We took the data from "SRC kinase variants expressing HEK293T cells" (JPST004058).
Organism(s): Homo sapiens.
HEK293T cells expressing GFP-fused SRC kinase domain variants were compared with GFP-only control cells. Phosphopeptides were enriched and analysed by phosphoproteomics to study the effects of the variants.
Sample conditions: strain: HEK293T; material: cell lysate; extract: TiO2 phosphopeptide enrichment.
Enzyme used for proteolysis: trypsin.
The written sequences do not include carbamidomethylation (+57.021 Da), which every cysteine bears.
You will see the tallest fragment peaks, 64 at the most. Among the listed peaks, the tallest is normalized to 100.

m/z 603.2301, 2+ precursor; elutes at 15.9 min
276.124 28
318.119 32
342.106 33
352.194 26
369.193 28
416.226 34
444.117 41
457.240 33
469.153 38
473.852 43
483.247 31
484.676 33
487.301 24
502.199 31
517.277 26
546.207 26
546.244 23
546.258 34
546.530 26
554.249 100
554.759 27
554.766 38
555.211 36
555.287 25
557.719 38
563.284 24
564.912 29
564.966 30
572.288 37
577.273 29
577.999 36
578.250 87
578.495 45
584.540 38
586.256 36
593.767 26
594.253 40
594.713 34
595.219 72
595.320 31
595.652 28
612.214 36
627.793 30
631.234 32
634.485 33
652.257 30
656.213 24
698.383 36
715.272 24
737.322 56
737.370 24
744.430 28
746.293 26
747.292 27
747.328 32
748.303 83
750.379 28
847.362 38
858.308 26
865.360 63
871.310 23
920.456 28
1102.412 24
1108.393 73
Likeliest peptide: PY[+79.9663]QCIECR (confidence 0.65); or PY[+79.9663]QCNVCGK (confidence 0.35)
Assigned peaks, taking the likeliest candidate: y2-NH3 = 318.12, b3 = 469.15, parent-H3PO4^2 = 554.25, y4 = 577.27, parent-NH3^2 = 594.71, y6-H2O = 847.36, y6 = 865.36, b6 = 871.31, y7 = 1108.39